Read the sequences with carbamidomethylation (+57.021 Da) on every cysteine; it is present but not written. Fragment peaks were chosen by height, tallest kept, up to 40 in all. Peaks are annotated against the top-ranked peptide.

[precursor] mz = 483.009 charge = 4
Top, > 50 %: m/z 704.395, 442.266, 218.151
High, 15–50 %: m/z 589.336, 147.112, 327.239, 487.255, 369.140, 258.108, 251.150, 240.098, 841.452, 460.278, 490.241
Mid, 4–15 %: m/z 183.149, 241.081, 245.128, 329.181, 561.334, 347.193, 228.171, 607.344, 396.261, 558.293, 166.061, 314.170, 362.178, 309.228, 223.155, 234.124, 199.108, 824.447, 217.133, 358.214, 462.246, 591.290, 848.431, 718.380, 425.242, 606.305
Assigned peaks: 147.11 y1 | 218.15 y2 | 347.19 y3 | 460.28 y4 | 607.34 y5 | 704.40 y6 | 841.45 y7 | 228.17 b2 | 327.24 b3 | 442.27 b4 | 589.34 b5 | 718.38 b6 | 329.18 y3-H2O | 309.23 b3-H2O | 425.24 b4-NH3 | 217.13 int. PF-CO | 223.16 int. LH-CO | 240.10 int. EQ-H2O | 245.13 int. PF | 251.15 int. LH | 258.11 int. EQ | 314.17 int. VVD | 358.21 int. PFL | 487.26 int. PFLE | 558.29 int. PFLEA
Ranking:
- KVVDFEEQLHPFLEAK [firm]
Modified residues: none
Theoretical neutral mass: 1928.0044 Da
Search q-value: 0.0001

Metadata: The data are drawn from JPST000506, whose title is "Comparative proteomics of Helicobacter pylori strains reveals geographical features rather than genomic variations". Sample conditions: organism: Helicobacter pylori. Protease: trypsin.